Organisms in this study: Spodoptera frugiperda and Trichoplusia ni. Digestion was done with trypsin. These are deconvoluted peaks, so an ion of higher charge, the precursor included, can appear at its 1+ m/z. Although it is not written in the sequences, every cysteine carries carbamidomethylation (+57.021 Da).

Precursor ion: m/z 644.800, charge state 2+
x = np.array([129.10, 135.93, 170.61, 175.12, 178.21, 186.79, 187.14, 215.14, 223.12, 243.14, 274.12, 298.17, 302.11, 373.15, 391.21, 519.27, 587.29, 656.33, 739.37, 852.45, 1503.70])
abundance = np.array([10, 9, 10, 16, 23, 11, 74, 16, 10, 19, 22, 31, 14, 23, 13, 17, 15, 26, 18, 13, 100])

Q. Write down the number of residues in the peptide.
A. The peptide is 11 residues long.

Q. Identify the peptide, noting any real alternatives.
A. DWALM[+15.9949]HGVGMR (0.99)

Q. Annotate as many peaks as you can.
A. 656.33 [y6] | 373.15 [b3] | 274.12 [a2] | 739.37 [y7-CH4SO] | 519.27 [y5] | 175.12 [y1] | 587.29 [y10 2+] | 302.11 [b2] | 852.45 [y8-CH4SO]

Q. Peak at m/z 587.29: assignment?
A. The identity of the m/z 587.29 peak is y10 2+: the last 10 residues (WALMHGVGMR), charge 2+.